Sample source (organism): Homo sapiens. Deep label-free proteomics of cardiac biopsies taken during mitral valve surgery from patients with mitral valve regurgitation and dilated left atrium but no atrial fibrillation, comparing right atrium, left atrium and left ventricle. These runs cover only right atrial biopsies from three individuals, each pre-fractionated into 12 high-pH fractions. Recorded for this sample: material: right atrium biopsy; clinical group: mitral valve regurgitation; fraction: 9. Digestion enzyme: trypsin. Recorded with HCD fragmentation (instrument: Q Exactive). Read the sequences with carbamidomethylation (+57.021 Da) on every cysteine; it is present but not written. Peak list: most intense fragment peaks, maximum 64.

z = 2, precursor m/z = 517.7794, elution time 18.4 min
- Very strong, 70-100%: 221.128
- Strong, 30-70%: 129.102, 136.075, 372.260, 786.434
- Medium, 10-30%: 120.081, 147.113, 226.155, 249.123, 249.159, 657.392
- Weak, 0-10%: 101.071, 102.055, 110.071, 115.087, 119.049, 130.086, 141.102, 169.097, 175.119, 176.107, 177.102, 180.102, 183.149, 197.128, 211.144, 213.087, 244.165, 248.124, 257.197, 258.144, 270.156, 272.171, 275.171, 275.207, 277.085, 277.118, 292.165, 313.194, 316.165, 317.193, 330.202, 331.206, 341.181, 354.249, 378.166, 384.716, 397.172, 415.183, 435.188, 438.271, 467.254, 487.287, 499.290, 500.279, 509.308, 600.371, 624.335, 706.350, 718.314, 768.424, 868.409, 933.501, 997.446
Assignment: TFEGIDPKK - 99%
PTMs: none | Theoretical neutral mass: 1033.5444 Da | Precursor mass error: -0.2 ppm | Share of listed intensity explained: 72% | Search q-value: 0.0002 | Source protein: Rab GDP dissociation inhibitor beta (GDI2, P50395) | Measured neutral mass: 1033.544 Da | Order not shown by the fragments: none
What each peak is: 147.113 y1 +K, 275.207 y2 +K, 372.260 y3 +P, 487.287 y4 +D, 600.371 y5 +I, 657.392 y6 +G, 786.434 y7 +E, 933.501 y8 +F, 467.254 y8(2+), 249.123 b2 +TF, 378.166 b3 +E, 435.188 b4 +G, 129.102 y1-H2O, 130.086 y1-NH3, 257.197 y2-H2O, 354.249 y3-H2O, 768.424 y7-H2O, 384.716 y7-H2O(2+), 221.128 a2, 213.087 DP internal, 226.155 PK internal, 277.118 FE internal, 341.181 DPK internal, 415.183 EGID internal, 102.055 immonium E, 120.081 immonium F